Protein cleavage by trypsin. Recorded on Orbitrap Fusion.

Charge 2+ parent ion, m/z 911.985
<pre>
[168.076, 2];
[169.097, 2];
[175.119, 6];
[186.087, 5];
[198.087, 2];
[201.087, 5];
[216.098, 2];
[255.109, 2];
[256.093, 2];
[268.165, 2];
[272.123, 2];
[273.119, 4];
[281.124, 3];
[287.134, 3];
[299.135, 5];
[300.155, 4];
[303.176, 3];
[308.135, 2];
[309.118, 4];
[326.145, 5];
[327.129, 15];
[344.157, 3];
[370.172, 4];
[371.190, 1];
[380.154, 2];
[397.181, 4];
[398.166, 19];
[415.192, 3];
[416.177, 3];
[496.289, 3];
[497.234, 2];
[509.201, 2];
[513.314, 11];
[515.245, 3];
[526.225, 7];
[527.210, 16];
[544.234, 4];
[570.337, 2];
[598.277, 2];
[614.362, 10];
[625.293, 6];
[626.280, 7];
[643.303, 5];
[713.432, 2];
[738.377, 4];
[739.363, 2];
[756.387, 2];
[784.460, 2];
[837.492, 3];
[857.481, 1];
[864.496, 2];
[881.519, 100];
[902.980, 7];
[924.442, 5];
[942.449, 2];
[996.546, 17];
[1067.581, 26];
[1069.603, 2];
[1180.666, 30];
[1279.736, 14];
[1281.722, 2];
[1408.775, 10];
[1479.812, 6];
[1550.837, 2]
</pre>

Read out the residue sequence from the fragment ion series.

The precursor is at m/z 911.985, its charge is 2+, and its neutral mass is 1821.955 Da.

The y ladder begins at 19.018 (water plus a proton) and is read from the C-terminus:
y1 175.119: +156.101 = R
y? 303.176: +128.057 = possibly Q, or A + G (order not shown)
y? 513.314: +210.138 = possibly L/I + P (order not shown)
y? 614.362: +101.048 = T
y? 713.432: +99.070 = V
y? 784.460: +71.028 = A
y? 881.519: +97.059 = P
y? 996.546: +115.027 = D
y? 1067.581: +71.035 = A
y? 1180.666: +113.085 = L/I
y? 1279.736: +99.070 = V
y? 1408.775: +129.039 = E
y? 1479.812: +71.037 = A
y? 1550.837: +71.025 = A
The last y ion falls 272.13 short of MH+, which corresponds to an unresolved gap

b series, read from the N-terminus, starting from a proton (1.007):
b2 186.087: +185.080 = possibly A + N, or G + Q (order not shown)
b3 273.119: +87.032 = S
b4 344.157: +71.038 = A
b5 415.192: +71.035 = A
b6 544.234: +129.042 = E
b7 643.303: +99.069 = V
b8 756.387: +113.084 = L/I
b? 942.449: +186.062 = possibly W, or A + D, or E + G (order not shown)

What the steps support is [185.080]SAAEVLADPAVT[210.138][128.057]R; they leave the rest open. L = Leu or Ile.

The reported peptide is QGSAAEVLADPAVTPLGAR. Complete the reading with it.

185.080: QG, 185.080 by calculation
210.138: PL, 210.137 by calculation
128.057: GA, 128.059 by calculation
The whole peptide comes to 1821.958 Da, against 1821.955 measured.

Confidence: 99%
Peak identities: 175.119 = y1, 303.176 = y3, 513.314 = y5, 614.362 = y6, 713.432 = y7, 784.460 = y8, 881.519 = y9, 996.546 = y10, 1067.581 = y11, 1180.666 = y12, 1279.736 = y13, 1408.775 = y14, 1479.812 = y15, 1550.837 = y16, 186.087 = b2, 273.119 = b3, 344.157 = b4, 415.192 = b5, 544.234 = b6, 643.303 = b7, 756.387 = b8, 942.449 = b10, 496.289 = y5-NH3, 864.496 = y9-NH3, 168.076 = b2-H2O, 255.109 = b3-H2O, 256.093 = b3-NH3, 326.145 = b4-H2O, 327.129 = b4-NH3, 397.181 = b5-H2O, 398.166 = b5-NH3, 526.225 = b6-H2O, 527.210 = b6-NH3, 625.293 = b7-H2O, 626.280 = b7-NH3, 738.377 = b8-H2O, 739.363 = b8-NH3, 924.442 = b10-H2O, 902.980 = p-H2O^2, 169.097 = internal PA, 198.087 = internal GSA-H2O, 201.087 = internal AE, 216.098 = internal GSA, 268.165 = internal PAV, 272.123 = internal AAE, 287.134 = internal GSAA, 300.155 = internal AEV, 371.190 = internal AAEV